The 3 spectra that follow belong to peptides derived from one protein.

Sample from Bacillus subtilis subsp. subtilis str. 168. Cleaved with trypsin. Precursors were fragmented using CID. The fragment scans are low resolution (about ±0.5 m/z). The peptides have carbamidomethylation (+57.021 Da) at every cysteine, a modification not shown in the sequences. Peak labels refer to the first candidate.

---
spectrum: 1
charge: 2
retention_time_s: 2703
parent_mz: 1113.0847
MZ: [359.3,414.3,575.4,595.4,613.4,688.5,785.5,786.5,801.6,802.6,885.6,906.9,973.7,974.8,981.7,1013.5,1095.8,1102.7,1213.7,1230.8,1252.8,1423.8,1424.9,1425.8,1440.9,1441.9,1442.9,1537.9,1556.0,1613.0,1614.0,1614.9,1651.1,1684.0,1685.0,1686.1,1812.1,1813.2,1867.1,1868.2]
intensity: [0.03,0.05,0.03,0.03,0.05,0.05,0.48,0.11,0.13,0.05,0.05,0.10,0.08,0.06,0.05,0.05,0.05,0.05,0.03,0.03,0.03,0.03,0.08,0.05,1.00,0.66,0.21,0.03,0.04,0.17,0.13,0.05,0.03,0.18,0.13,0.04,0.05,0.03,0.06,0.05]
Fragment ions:
y3+: 359.3
y5+: 575.4
y6+: 688.5
y7+: 801.6
y9+: 973.7
y10+: 1102.7
y11+: 1230.8
y13+: 1440.9
y14+: 1556.0
y15+: 1613.0
y16+: 1684.0
y17+: 1812.1
y17++: 906.9
y19++: 1013.5
b4+: 414.3
b6+: 613.4
b8+: 785.5
b12+: 1252.8
b14+: 1424.9
b16+: 1651.1
b18+: 1867.1
y11-NH3+: 1213.7
y13-NH3+: 1423.8
b6-H2O+: 595.4
a11+: 1095.8
b8+ 13C: 786.5
y7+ 13C: 802.6
y9+ 13C: 974.8
b14+ 13C: 1425.8
y13+ 13C: 1441.9
y15+ 13C: 1614.0
y16+ 13C: 1685.0
y17+ 13C: 1813.2
b18+ 13C: 1868.2
Hits:
* SLNVKAGDPLQEGDIITDAIR [0.99]

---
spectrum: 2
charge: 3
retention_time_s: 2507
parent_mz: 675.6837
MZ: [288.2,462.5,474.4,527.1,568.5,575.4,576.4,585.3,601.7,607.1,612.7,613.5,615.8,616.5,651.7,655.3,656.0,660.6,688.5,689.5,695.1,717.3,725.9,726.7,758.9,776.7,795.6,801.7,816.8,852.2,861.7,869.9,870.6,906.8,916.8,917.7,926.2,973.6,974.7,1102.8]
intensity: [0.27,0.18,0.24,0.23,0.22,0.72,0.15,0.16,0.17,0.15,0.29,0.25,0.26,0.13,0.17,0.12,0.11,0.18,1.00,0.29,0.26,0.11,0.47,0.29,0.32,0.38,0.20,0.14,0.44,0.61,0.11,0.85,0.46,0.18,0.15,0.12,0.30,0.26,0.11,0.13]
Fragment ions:
y4+: 474.4
y5+: 575.4
y6+: 688.5
y7+: 801.7
y9+: 973.6
y10+: 1102.8
y11++: 615.8
y17++: 906.8
b6+: 585.3
b8+: 795.6
b9++: 462.5
b10++: 527.1
b12++: 612.7
b14++: 725.9
b15++: 776.7
b17++: 869.9
b18++: 926.2
y11-H2O++: 607.1
y2+ or y5++: 288.2
y5+ 13C: 576.4
y6+ 13C: 689.5
y9+ 13C: 974.7
Hits:
* NVKAGDPLQEGDIITDAIR [0.90]

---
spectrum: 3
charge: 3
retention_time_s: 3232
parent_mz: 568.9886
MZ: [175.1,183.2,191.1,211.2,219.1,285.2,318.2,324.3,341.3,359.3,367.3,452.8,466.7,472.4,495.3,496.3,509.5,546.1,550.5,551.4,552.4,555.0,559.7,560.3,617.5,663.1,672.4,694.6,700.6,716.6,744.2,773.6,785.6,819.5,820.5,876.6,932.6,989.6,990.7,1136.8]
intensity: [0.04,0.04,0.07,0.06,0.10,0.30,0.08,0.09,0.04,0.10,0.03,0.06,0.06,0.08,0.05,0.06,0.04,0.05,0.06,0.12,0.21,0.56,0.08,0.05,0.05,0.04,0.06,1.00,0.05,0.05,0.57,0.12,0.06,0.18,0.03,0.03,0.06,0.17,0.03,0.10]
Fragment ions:
y1+: 175.1
y3+: 359.3
y4+: 472.4
y5++: 285.2
y6+: 716.6
y7+: 773.6
y12++: 694.6
y13++: 744.2
b2+: 219.1
b3+: 318.2
b6+: 672.4
b7+: 785.6
b8+: 932.6
b8++: 466.7
b9+: 989.6
b9++: 495.3
b10+: 1136.8
b11++: 617.5
y3-H2O+: 341.3
y5-H2O+: 551.4
y5-NH3+: 552.4
a2+: 191.1
b9+ 13C: 990.7
Hits:
* SMVPKELFGFPLIAR [0.99]

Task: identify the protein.
Putative sensory transducer protein YfmS (yfmS, O06477).

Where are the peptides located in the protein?
SLNVKAGDPLQEGDIITDAIR (53-73), NVKAGDPLQEGDIITDAIR (55-73), SMVPKELFGFPLIAR (80-94).

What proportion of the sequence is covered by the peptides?
Coverage = 36/286 residues = 13%.